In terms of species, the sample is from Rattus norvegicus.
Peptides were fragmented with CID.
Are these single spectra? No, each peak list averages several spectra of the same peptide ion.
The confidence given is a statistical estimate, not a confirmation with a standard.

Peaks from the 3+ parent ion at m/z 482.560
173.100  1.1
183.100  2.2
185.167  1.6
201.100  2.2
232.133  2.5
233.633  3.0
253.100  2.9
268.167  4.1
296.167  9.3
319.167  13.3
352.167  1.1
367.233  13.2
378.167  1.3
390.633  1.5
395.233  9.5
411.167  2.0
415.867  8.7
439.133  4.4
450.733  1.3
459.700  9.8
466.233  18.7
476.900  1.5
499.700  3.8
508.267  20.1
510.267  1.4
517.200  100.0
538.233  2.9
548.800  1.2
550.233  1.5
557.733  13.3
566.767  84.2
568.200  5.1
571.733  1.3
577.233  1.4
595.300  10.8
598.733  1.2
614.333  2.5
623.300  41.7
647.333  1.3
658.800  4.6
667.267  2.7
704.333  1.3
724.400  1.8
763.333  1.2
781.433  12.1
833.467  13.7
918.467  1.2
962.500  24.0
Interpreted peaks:
m/z 232.133: y2
m/z 319.167: y3
m/z 466.233: y4
m/z 233.633: y4²⁺
m/z 595.300: y5
m/z 459.700: y8²⁺
m/z 517.200: y9²⁺
m/z 566.767: y10²⁺
m/z 378.167: y10³⁺
m/z 623.300: y11²⁺
m/z 415.867: y11³⁺
m/z 658.800: y12²⁺
m/z 763.333: y7-H2O
m/z 557.733: y10-H2O²⁺
m/z 296.167: b3-H2O
m/z 395.233: b4-H2O
m/z 510.267: b5-H2O
m/z 647.333: b6-H2O
m/z 704.333: b7-H2O
m/z 598.733: b11-H2O²⁺
m/z 476.900: precursor-NH3³⁺
What it could be:
1) EALVDHGEEFSGR, 0.99
Formula: C61H92N18O23
Explained intensity: 72%
Backbone bonds with an ion: 9 of 12
Source protein: Cytochrome P450 2C13, male-specific (Cyp2c13, P20814)
Protein's organism: Rattus norvegicus
Residues whose order the peaks leave open: H6-E8, G12-R13